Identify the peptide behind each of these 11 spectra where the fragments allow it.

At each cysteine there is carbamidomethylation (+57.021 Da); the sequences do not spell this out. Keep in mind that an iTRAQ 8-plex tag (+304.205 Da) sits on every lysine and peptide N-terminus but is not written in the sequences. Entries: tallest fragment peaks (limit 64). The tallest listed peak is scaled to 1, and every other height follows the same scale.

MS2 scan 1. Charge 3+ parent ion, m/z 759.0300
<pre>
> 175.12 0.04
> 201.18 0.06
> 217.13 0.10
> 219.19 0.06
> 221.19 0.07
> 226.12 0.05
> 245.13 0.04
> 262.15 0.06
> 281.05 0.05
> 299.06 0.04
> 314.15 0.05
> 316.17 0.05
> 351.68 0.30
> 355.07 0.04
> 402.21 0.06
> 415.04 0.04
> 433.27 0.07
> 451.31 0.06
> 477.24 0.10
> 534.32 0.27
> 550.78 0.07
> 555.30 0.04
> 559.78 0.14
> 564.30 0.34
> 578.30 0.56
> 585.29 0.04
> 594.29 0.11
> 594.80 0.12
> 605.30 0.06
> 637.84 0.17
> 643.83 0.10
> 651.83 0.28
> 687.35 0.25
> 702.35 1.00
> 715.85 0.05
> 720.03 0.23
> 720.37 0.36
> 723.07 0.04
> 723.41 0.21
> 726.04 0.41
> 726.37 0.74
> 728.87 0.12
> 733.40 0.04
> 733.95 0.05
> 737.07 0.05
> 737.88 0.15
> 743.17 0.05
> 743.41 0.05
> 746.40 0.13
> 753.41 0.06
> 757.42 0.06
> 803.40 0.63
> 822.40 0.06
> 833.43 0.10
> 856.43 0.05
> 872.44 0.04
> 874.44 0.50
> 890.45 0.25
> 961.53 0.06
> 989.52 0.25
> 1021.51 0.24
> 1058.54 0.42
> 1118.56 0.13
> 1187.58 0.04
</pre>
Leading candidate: GATPDSGVS[Phospho]PFATPQSQSR at M+1 - confident
Calculated monoisotopic mass: 2273.0632 Da
Explained peaks: 702.35 is y6 | 726.37 is p-H3PO4^3 isotope | 803.40 is y7 | 874.44 is y8 | 1058.54 is b9-H3PO4 | 726.04 is p-H3PO4^3 | 351.68 is y6^2 | 534.32 is b3 | 890.45 is b7 | 989.52 is b8 | 1021.51 is y9 | 559.78 is y10^2 | 746.40 is b5 | 1118.56 is y10 | 594.80 is y11-H3PO4^2 isotope | 594.29 is y11-H3PO4^2 | 477.24 is y4 | 217.13 is internal PF-CO | 643.83 is y12-H3PO4^2 | 833.43 is b6 | 550.78 is y10-H2O^2 | 433.27 is b2 | 605.30 is y5 | 262.15 is y2 | 402.21 is y7^2 | 961.53 is a8 | 715.85 is y14-H3PO4^2 | 856.43 is y8-H2O | 226.12 is internal PQ | 316.17 is internal PFA | 175.12 is y1 | 245.13 is internal PF | 1187.58 is y11-H3PO4 | 872.44 is b7-H2O

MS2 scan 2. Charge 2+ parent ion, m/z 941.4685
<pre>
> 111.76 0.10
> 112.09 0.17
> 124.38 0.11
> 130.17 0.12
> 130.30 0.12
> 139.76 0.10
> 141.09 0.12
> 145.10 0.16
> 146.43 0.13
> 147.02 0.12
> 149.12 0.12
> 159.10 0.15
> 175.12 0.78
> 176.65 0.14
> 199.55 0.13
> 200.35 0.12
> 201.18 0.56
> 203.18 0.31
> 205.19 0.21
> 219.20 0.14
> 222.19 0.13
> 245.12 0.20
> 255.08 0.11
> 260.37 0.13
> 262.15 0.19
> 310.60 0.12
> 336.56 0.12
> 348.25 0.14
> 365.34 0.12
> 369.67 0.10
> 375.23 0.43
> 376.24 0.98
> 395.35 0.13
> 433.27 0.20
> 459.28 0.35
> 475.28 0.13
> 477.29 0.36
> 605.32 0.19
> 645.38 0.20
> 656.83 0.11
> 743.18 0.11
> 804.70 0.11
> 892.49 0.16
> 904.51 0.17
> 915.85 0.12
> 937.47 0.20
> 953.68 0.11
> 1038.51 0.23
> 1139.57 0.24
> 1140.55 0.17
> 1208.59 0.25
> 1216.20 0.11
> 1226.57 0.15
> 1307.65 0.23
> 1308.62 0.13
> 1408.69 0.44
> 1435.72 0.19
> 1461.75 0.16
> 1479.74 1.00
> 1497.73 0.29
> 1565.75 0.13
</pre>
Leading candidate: ATVS[Phospho]TTGFQTEISR - probable
Calculated monoisotopic mass: 1880.9188 Da
Explained peaks: 376.24 is b1 | 175.12 is y1 | 1408.69 is y13-H3PO4 | 375.23 is y3 | 477.29 is b2 | 459.28 is b2-H2O | 1208.59 is y11-H3PO4 | 1139.57 is y10 | 1307.65 is y12-H3PO4 | 1038.51 is y9 | 245.12 is y2-NH3 | 937.47 is y8 | 645.38 is b4-H3PO4 | 605.32 is y5 | 262.15 is y2 | 904.51 is b7-H3PO4 | 112.09 is imm(R-NH3) | 892.49 is p-H3PO4^2 | 348.25 is a1

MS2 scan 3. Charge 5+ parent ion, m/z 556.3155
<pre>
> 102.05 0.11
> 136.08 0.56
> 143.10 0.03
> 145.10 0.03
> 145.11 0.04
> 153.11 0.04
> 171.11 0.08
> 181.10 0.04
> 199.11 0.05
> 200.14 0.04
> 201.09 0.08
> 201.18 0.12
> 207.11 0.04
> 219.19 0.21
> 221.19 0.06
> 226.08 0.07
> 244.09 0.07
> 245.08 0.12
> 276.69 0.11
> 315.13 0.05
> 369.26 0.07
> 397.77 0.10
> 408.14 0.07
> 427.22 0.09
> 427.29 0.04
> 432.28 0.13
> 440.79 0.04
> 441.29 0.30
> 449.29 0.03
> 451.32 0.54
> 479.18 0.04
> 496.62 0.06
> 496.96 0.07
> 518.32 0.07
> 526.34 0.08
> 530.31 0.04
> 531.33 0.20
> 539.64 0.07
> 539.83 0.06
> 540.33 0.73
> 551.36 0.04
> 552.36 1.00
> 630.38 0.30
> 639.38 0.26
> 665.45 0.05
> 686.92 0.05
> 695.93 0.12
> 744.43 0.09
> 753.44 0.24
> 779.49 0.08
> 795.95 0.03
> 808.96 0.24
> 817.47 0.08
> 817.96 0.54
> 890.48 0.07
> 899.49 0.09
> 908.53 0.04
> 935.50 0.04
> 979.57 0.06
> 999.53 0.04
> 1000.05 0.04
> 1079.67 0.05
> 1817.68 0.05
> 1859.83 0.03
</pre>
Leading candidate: KGSPTPTLDEYAENITK at M+1 - confident
Calculated monoisotopic mass: 2775.5423 Da
Explained peaks: 552.36 is y2 | 540.33 is b5^2 | 136.08 is imm(Y) | 451.32 is y1 | 817.96 is b10^2 | 630.38 is b7-H2O^2 | 441.29 is b3^2 | 639.38 is b7^2 | 808.96 is b10-H2O^2 | 753.44 is b9^2 | 531.33 is b5-H2O^2 | 432.28 is b3-H2O^2 | 245.08 is internal DE | 695.93 is b8^2 | 102.05 is imm(E) | 276.69 is y2^2 | 397.77 is b2^2 | 744.43 is b9-H2O^2 | 899.49 is b11^2 | 427.22 is internal PTLD | 779.49 is y4 | 201.09 is internal AE | 171.11 is internal PT-CO | 369.26 is b1^2 | 890.48 is b11-H2O^2 | 408.14 is internal DEY | 244.09 is internal EN | 226.08 is internal EN-H2O | 979.57 is y6 | 686.92 is b8-H2O^2 | 315.13 is internal AEN | 665.45 is y3 | 199.11 is internal PT | 1079.67 is b5 | 999.53 is b13^2 | 1000.05 is b13^2 isotope | 181.10 is internal PT-H2O | 908.53 is y5 | 479.18 is internal DEYA

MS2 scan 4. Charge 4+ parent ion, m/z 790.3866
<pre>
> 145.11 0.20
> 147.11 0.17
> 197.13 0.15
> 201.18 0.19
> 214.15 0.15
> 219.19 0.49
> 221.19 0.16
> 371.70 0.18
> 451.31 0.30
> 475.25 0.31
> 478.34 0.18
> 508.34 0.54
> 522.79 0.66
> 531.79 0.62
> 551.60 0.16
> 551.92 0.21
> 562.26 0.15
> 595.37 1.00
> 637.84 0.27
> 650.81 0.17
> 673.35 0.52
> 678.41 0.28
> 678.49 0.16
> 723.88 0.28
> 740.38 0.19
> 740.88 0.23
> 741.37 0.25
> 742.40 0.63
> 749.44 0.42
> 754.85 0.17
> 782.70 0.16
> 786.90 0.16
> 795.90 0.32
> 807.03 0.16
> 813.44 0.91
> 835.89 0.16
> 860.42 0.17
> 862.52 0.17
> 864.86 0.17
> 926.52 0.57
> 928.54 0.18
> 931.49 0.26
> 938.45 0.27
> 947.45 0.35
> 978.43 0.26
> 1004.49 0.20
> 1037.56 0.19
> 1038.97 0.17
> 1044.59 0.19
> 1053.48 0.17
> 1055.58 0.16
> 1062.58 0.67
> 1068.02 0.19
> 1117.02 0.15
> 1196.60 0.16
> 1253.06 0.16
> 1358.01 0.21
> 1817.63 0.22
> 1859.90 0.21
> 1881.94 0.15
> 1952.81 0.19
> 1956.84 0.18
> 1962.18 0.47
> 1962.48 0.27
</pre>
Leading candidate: RAQSDSIPDATS[Phospho]GM[Oxidation]SSLQLAM[Oxidation]SGK - possible / RAQSDSIPDATSGM[Oxidation]SS[Phospho]LQLAM[Oxidation]SGK - unlikely / RAQSDSIPDATSGM[Oxidation]S[Phospho]SLQLAM[Oxidation]SGK - unlikely / RAQSDSIPDAT[Phospho]SGM[Oxidation]SSLQLAM[Oxidation]SGK - unlikely
Localization is not certain.
Explained peaks for the first candidate: 595.37 is y3 | 813.44 is y5 | 1062.58 is b7 | 522.79 is b7-H2O^2 | 742.40 is y4 | 531.79 is b7^2 | 926.52 is y6 | 508.34 is y2 | 673.35 is b10^2 | 749.44 is y5-CH4SO | 947.45 is b16-H3PO4^2 | 475.25 is b6^2 | 451.31 is y1 | 723.88 is b11^2 | 678.41 is y4-CH4SO | 637.84 is b9^2 | 931.49 is b6-H2O | 1068.02 is b18-H3PO4^2 | 1037.56 is y7-NH3 | 371.70 is y4^2 | 860.42 is b14-H3PO4^2 | 862.52 is y6-CH4SO | 786.90 is b13-H3PO4^2 | 835.89 is b13^2 | 1117.02 is b18^2

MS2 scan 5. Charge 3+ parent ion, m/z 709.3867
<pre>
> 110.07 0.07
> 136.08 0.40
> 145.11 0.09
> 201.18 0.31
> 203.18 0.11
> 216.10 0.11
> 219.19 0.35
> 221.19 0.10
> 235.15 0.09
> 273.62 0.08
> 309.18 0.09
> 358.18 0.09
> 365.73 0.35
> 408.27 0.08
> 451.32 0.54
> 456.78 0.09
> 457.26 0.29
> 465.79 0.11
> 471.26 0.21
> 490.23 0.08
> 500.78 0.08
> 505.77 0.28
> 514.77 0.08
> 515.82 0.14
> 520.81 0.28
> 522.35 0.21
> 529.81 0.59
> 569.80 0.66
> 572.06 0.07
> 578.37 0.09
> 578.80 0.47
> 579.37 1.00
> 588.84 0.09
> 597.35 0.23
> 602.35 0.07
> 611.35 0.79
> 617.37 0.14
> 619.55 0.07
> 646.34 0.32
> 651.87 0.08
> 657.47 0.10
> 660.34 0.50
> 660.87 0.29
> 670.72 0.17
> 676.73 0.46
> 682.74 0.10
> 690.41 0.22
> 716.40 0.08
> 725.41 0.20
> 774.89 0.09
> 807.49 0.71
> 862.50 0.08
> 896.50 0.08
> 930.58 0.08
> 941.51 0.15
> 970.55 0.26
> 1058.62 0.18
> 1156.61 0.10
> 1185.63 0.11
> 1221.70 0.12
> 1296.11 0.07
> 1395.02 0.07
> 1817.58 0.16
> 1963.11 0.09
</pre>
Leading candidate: RSS[Phospho]LLSQYVEGAK - likely / RS[Phospho]SLLSQYVEGAK - unlikely
Localization is not certain.
Explained peaks for the first candidate: 579.37 is y3 | 611.35 is b8-H3PO4^2 | 807.49 is y5 | 569.80 is b7-H2O^2 | 529.81 is b7-H3PO4^2 | 451.32 is y1 | 660.34 is b8^2 | 578.80 is b7^2 | 676.73 is p-H3PO4^3 | 136.08 is imm(Y) | 365.73 is b4-H3PO4^2 | 660.87 is b9-H3PO4^2 | 505.77 is b6-H2O^2 | 970.55 is y6 | 690.41 is y4-H2O | 471.26 is b5^2 | 522.35 is y2 | 725.41 is b10-H3PO4^2 | 1058.62 is b7-H3PO4 | 941.51 is b5 | 617.37 is b3-H3PO4 | 1221.70 is b8-H3PO4 | 465.79 is b6-H3PO4^2 | 1185.63 is y8 | 216.10 is internal SQ | 1156.61 is b7 | 309.18 is b3-H3PO4^2 | 358.18 is b3^2 | 514.77 is b6^2 | 930.58 is b6-H3PO4

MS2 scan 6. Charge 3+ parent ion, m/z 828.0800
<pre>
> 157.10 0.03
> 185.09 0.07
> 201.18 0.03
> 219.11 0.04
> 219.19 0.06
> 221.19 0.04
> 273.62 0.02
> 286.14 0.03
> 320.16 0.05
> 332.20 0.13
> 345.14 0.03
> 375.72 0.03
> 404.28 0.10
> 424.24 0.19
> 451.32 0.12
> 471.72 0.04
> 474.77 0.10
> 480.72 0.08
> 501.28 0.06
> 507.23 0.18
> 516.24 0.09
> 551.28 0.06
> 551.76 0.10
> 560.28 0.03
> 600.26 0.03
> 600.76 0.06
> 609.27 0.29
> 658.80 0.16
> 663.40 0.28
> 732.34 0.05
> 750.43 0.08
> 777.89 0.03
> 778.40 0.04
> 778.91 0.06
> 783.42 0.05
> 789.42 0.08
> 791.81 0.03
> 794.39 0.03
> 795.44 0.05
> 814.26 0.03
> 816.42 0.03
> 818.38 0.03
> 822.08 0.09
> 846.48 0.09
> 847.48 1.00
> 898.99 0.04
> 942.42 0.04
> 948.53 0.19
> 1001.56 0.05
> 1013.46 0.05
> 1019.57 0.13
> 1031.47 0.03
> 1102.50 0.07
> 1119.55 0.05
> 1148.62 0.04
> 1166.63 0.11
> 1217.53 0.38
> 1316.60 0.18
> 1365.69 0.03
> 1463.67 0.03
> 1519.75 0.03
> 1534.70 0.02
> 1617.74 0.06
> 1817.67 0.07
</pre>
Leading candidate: VSS[Phospho]TNSAADVFATPSPDK - possible / VS[Phospho]STNSAADVFATPSPDK - unlikely / VSST[Phospho]NSAADVFATPSPDK - unlikely
Localization is not certain.
Explained peaks for the first candidate: 847.48 is y5 | 1217.53 is b9 | 663.40 is y3 | 424.24 is y5^2 | 948.53 is y6 | 1316.60 is b10 | 332.20 is y3^2 | 1019.57 is y7 | 451.32 is y1 | 1166.63 is y8 | 474.77 is y6^2 | 404.28 is b1 | 822.08 is p-H2O^3 | 750.43 is y4 | 185.09 is internal PS | 1102.50 is b8 | 501.28 is y7-H2O^2 | 1617.74 is b13-H2O | 1013.46 is b7-H2O | 1119.55 is b9-H3PO4 | 1001.56 is y7-H2O | 320.16 is internal FAT | 219.11 is internal FA | 942.42 is b6-H2O | 1148.62 is y8-H2O | 1031.47 is b7 | 345.14 is internal SAAD | 1463.67 is b11 | 286.14 is internal ADV | 1365.69 is b11-H3PO4 | 375.72 is y4^2 | 157.10 is internal PS-CO | 1534.70 is b12

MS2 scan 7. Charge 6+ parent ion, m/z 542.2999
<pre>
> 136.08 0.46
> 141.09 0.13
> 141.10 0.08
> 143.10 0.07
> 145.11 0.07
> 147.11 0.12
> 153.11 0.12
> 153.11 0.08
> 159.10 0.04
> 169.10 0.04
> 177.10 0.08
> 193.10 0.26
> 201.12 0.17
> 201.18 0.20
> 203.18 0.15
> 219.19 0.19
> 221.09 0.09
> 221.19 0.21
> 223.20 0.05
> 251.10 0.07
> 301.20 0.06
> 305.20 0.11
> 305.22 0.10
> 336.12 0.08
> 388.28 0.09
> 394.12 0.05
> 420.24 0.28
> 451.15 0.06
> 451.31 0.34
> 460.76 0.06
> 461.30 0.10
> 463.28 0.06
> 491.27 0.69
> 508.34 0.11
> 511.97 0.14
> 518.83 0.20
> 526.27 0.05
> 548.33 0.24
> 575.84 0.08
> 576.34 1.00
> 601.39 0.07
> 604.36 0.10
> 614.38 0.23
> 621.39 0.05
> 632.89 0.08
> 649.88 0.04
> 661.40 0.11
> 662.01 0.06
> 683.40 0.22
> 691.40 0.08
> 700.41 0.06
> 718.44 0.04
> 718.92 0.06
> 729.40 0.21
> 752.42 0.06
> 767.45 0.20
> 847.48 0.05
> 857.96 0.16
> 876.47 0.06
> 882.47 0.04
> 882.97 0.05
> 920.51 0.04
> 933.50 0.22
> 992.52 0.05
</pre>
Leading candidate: DAIKDIGYDDPAKGFDYK at M+1 - confident
Calculated monoisotopic mass: 3246.7847 Da
Explained peaks: 576.34 is b5^2 | 491.27 is b2 | 136.08 is imm(Y) | 451.31 is y1 | 420.24 is b1 | 193.10 is internal GY-CO | 548.33 is internal KD | 614.38 is y2 | 933.50 is y5 | 683.40 is y6^2 | 729.40 is y3 | 518.83 is b4^2 | 767.45 is y8^2 | 857.96 is b10^2 | 511.97 is y8^3 | 661.40 is b7^2 | 305.22 is whole tag | 604.36 is b3 | 221.09 is internal GY | 141.10 is internal PA-CO | 632.89 is b6^2 | 336.12 is internal GYD | 601.39 is internal PAK | 451.15 is internal GYDD | 463.28 is a2 | 876.47 is y4 | 662.01 is y12^3 | 718.92 is y7^2 | 752.42 is internal KGFD | 882.97 is y10^2 isotope | 992.52 is y12^2 | 394.12 is internal YDD | 882.47 is y10^2 | 920.51 is internal PAKGFD | 169.10 is internal PA | 718.44 is internal KDIG

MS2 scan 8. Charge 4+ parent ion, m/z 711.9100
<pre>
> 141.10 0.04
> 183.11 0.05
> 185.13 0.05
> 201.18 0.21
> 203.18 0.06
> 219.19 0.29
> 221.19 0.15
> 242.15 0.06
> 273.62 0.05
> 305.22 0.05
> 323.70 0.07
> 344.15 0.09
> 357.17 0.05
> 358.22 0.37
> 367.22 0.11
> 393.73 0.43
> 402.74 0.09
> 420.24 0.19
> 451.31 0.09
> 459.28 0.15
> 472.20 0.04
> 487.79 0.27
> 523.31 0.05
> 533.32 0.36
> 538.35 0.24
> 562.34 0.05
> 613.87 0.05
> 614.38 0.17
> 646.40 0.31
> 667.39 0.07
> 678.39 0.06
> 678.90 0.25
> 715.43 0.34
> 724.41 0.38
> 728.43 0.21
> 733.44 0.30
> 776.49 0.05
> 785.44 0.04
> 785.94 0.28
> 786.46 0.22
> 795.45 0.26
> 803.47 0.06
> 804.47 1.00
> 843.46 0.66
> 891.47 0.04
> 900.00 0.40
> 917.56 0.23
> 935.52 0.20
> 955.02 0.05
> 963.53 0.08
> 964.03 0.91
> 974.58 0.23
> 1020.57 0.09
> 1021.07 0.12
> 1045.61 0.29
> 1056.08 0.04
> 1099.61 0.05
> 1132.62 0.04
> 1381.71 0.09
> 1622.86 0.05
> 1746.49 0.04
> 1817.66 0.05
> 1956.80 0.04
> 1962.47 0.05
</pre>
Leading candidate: DILSAIGALDDVEKAGESK at M+1 - confident
Calculated monoisotopic mass: 2842.6056 Da
Explained peaks: 804.47 is b5 | 964.03 is y13^2 | 843.46 is y10^2 | 900.00 is y11^2 | 724.41 is y4 | 533.32 is b2 | 715.43 is b4-H2O | 646.40 is b3 | 733.44 is b4 | 1045.61 is b8 | 785.94 is y9^2 | 795.45 is y5 | 678.90 is y7^2 | 538.35 is y2 | 917.56 is b6 | 974.58 is b7 | 786.46 is b5-H2O | 728.43 is y8^2 | 935.52 is y12^2 | 420.24 is b1 | 614.38 is y6^2 | 1021.07 is y14^2 isotope | 344.15 is internal LDD | 1020.57 is y14^2 | 451.31 is y1 | 667.39 is y3 | 242.15 is internal AIG | 1099.61 is y16^2 | 357.17 is internal GALD | 955.02 is y13-H2O^2 | 305.22 is whole tag | 776.49 is a5 | 562.34 is internal EK | 185.13 is internal AI | 1056.08 is y15^2

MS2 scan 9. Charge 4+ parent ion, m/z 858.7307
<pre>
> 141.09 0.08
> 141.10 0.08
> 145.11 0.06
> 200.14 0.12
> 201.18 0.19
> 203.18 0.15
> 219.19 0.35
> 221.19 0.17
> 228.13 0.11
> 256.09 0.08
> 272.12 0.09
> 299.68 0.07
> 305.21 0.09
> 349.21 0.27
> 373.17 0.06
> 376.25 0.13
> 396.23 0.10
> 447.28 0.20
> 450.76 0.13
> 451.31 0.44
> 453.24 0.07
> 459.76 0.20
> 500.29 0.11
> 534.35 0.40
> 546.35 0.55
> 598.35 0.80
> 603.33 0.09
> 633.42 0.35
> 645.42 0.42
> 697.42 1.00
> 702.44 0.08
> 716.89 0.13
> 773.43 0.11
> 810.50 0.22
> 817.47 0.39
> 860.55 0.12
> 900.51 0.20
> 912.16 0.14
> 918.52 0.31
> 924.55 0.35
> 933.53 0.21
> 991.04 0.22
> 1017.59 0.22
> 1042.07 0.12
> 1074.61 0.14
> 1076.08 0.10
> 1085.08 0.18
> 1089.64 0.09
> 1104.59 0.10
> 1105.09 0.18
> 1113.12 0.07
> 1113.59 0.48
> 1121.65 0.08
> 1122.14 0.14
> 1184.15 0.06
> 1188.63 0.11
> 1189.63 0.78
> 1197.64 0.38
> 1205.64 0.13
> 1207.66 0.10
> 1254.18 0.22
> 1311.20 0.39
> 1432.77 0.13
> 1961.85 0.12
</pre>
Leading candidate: AAVVGDTVGDPFKDTSGPALNIVM[Oxidation]K at M+1 - confident
Calculated monoisotopic mass: 3429.8946 Da
Explained peaks: 697.42 is y3 | 598.35 is y2 | 1189.63 is b10 | 546.35 is b3 | 1113.59 is b17^2 | 451.31 is y1 | 645.42 is b4 | 534.35 is y2-CH4SO | 1311.20 is b21^2 | 817.47 is b6 | 1197.64 is b19^2 | 924.55 is y5 | 633.42 is y3-CH4SO | 918.52 is b7 | 349.21 is y3^2 | 991.04 is b14^2 | 810.50 is y4 | 1254.18 is b20^2 | 1017.59 is b8 | 933.53 is b13^2 | 447.28 is b2 | 900.51 is b7-H2O | 1085.08 is b16^2 | 1105.09 is b17-NH3^2 | 1074.61 is b9 | 1122.14 is y15^2 isotope | 376.25 is b1 | 860.55 is y5-CH4SO | 200.14 is internal LN-CO | 228.13 is internal LN | 1188.63 is b19-H2O^2 | 1104.59 is b17-H2O^2 | 1076.08 is b16-H2O^2 | 1207.66 is y17^2 | 396.23 is internal PALN | 1089.64 is y15-CH4SO^2 | 272.12 is internal VGD | 305.21 is whole tag | 702.44 is b5 | 1121.65 is y15^2 | 1113.12 is y15-NH3^2 | 299.68 is y2^2 | 373.17 is internal VGDT

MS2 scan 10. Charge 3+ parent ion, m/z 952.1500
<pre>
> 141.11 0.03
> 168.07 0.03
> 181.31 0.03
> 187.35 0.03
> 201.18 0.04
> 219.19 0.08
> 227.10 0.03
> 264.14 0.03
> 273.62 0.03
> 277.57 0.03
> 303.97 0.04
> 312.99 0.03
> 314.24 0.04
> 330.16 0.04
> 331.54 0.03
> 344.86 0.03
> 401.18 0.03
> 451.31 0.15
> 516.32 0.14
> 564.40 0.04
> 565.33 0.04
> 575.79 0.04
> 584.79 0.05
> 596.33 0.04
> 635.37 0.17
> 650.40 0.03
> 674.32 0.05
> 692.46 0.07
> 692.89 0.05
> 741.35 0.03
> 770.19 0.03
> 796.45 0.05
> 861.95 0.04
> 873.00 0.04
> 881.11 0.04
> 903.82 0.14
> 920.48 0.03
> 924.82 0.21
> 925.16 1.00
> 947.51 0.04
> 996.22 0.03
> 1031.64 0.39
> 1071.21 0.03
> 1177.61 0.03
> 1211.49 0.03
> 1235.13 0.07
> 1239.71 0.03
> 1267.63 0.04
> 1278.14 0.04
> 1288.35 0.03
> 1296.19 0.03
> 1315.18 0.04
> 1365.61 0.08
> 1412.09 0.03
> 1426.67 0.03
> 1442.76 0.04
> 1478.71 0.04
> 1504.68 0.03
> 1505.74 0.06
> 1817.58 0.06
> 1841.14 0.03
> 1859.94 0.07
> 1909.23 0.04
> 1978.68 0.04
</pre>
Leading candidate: YQSLTDS[Phospho]SVLDTEPELQIK - possible / YQSLTDSS[Phospho]VLDTEPELQIK - unlikely / YQSLT[Phospho]DSSVLDTEPELQIK - unlikely
Localization is not certain.
Explained peaks for the first candidate: 1031.64 is y6 | 451.31 is y1 | 516.32 is y6^2 | 1365.61 is b9 | 692.46 is y3 | 796.45 is b4 | 1267.63 is b9-H3PO4 | 596.33 is b2 | 564.40 is y2 | 1478.71 is b10 | 330.16 is internal LTD

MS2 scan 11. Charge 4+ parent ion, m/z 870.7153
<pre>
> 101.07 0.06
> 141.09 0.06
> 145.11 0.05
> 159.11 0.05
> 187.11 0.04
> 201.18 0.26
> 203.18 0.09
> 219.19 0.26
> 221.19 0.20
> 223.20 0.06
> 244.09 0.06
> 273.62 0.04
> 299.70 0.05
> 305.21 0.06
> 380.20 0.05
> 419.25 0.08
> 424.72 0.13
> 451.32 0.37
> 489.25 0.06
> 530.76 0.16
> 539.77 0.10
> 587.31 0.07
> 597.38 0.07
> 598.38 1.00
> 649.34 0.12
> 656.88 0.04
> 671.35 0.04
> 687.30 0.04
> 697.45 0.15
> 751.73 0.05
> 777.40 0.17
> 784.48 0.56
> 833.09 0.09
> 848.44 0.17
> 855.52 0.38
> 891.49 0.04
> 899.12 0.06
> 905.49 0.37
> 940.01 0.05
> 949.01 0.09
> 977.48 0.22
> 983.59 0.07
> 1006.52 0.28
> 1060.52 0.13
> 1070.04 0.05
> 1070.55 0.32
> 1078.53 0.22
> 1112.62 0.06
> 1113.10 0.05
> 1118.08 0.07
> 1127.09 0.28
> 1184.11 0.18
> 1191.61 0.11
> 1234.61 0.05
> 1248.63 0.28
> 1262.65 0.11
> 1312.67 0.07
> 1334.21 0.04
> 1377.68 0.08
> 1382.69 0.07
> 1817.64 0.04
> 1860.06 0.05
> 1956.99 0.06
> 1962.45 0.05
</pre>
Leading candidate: NTEQAETLADKSDQLNEQASVFK at M+1 - confident
Calculated monoisotopic mass: 3477.8355 Da
Explained peaks: 598.38 is y2 | 784.48 is y4 | 855.52 is y5 | 451.32 is y1 | 905.49 is b11^2 | 1070.55 is b14^2 | 1248.63 is b17^2 | 1006.52 is b13^2 | 1127.09 is b15^2 | 977.48 is b6 | 1078.53 is b7 | 1184.11 is b16^2 | 848.44 is b5 | 777.40 is b4 | 697.45 is y3 | 1060.52 is b7-H2O | 649.34 is b3 | 1262.65 is b9 | 1191.61 is b8 | 949.01 is b12^2 | 1377.68 is b10 | 419.25 is b1 | 1118.08 is b15-H2O^2 | 1382.69 is b20-H2O^2 | 983.59 is y6 | 1312.67 is b18^2 | 244.09 is internal DQ | 101.07 is imm(Q) | 305.21 is whole tag | 1112.62 is y7 | 940.01 is b12-H2O^2 | 159.11 is internal SV-CO | 299.70 is y2^2 | 187.11 is internal SV

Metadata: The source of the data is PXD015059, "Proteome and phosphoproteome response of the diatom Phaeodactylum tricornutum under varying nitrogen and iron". Sample source (organism): Phaeodactylum tricornutum. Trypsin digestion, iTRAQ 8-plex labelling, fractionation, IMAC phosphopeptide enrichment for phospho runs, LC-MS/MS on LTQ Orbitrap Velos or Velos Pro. The instrument was LTQ Orbitrap Velos.